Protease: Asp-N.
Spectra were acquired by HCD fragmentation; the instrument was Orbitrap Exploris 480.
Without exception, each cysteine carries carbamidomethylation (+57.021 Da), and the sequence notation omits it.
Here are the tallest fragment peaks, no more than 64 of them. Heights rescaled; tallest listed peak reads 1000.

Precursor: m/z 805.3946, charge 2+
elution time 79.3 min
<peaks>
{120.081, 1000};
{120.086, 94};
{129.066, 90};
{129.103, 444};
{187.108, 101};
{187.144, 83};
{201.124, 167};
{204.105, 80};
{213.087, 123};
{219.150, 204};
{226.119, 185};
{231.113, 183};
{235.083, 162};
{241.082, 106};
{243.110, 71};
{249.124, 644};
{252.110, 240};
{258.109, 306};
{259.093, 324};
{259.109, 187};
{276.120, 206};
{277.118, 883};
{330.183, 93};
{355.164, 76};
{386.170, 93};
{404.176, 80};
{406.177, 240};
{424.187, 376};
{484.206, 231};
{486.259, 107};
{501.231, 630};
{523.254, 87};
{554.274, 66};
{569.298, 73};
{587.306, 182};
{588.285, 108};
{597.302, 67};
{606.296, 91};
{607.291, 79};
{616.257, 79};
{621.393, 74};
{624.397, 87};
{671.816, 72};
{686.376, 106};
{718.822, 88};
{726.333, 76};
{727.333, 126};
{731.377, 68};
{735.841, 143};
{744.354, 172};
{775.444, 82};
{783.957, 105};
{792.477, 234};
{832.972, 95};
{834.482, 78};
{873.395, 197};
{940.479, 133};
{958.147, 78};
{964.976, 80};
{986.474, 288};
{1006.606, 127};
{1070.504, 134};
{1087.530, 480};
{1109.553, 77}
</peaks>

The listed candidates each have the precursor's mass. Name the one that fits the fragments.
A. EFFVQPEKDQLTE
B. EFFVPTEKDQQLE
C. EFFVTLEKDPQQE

C (EFFVTLEKDPQQE). Matched b and y ions stand at 4 for A, 4 for B and 12 for C.

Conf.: secure
Fragment ions: imm F at 120.08, internal VT at 201.12, internal DP at 213.09, internal PQ at 226.12, a2 at 249.12, y2-18 at 258.11, y2-17 at 259.09, b2-18 at 259.11, y2 at 276.12, b2 at 277.12, y3-18 at 386.17, y3 at 404.18, b3-18 at 406.18, b3 at 424.19, y4-17 at 484.21, internal LEKD at 486.26, y4 at 501.23, b4 at 523.25, b5-18 at 606.30, y5 at 616.26, y6-17 at 727.33, y6 at 744.35, y7 at 873.40, y8 at 986.47, y9-17 at 1070.50, y9 at 1087.53, b9 at 1109.55